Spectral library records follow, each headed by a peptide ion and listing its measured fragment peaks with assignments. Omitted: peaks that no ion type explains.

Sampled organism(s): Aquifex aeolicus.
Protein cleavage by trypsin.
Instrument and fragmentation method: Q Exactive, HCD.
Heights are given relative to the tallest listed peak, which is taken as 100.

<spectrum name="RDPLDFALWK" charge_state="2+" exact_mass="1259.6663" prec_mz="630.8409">
<mz_values>159.092 272.135 316.166 333.192 446.276 597.299 622.322 664.382 744.367 787.413 815.404 900.494 928.488 989.544 1086.569 1114.566</mz_values>
<intensity_values>73 25 8 48 9 39 5 11 18 12 55 42 100 10 17 23</intensity_values>
<assignment>"immonium W" "b_2" "y_2-NH3" "y_2" "y_3" "b_5" "p-NH3++" "y_5" "b_6" "a_7" "b_7" "a_8" "b_8" "y_8" "y_9-H2O" "b_9"</assignment>
</spectrum>
Assignment confidence: very high